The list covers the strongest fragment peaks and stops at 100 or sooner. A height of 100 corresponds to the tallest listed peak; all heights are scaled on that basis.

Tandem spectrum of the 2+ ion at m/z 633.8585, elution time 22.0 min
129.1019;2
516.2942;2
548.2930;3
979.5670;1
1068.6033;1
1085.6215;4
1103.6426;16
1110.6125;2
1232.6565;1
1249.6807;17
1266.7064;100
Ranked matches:
  RMKTGNKIRY	90%
PTMs: none
Elemental formula: C54H95N19O14S
Calculated monoisotopic mass: 1265.7027 Da
Error: -0.2 ppm
Bonds covered: 3 of 9
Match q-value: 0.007
Neutral mass: 1265.702 Da
Explained peaks: 979.5670 = y8; 1068.6033 = b9-NH3; 1085.6215 = b9; 1110.6125 = y9; 1266.7064 = parent

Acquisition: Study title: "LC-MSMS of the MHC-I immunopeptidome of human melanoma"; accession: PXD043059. Material from Homo sapiens was analysed. These are peptides measured without any protease digest. The data come from orbitrap.